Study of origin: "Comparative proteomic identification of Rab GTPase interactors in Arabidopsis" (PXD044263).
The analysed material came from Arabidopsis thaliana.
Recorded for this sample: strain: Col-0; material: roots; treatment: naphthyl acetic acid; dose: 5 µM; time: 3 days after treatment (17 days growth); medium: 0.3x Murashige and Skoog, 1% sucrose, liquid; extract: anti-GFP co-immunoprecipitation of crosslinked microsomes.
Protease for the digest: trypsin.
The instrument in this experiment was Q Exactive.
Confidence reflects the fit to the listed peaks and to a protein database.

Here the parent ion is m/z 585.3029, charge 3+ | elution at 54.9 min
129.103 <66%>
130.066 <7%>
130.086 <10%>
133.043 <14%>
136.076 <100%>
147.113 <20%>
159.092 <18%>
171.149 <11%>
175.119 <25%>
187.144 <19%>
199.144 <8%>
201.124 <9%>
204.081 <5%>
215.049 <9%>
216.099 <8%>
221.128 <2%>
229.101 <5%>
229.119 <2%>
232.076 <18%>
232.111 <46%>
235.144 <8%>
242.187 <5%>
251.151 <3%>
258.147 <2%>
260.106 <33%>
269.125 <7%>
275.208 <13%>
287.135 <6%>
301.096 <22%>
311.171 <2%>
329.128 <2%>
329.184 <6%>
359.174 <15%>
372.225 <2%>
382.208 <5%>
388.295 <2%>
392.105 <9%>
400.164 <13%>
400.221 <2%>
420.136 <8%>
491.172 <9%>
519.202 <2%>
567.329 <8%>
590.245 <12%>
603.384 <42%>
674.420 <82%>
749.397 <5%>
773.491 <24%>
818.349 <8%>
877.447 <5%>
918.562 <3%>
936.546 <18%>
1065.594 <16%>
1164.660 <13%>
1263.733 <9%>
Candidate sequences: {"AC[+57.0215]C[+57.0215]VVVEYVAGGTLKK": "confident"}
Modifications: carbamidomethylation on C2 and carbamidomethylation on C3
Elemental formula: C76H128N20O23S2
Monoisotopic mass: 1752.8903 Da
Precursor mass error: -1.9 ppm
Cleavages seen: 12 of 15
Precursor neutral mass: 1752.887 Da
Stretches of unproven order: A1-C2, G11-T13
Interpreted peaks: 147.11 is y1 | 275.21 is y2 | 388.30 is y3 | 603.38 is y6 | 674.42 is y7 | 773.49 is y8 | 936.55 is y9 | 1065.59 is y10 | 1164.66 is y11 | 1263.73 is y12 | 232.08 is b2 | 392.11 is b3 | 491.17 is b4 | 590.25 is b5 | 818.35 is b7 | 129.10 is y1-18 | 130.09 is y1-17 | 204.08 is a2 | 877.45 is precursor^2+ | 171.15 is int. VV-28 | 199.14 is int. VV | 201.12 is int. VE-28 | 216.10 is int. GGT | 229.12 is int. VE | 232.11 is int. C[+57.0215]V-28 | 242.19 is int. LK | 260.11 is int. C[+57.0215]V | 287.14 is int. AGGT | 329.18 is int. GGTL | 359.17 is int. C[+57.0215]VV | 420.14 is int. C[+57.0215]C[+57.0215]V | 519.20 is int. C[+57.0215]C[+57.0215]VV | 133.04 is immonium C(cam) | 136.08 is immonium Y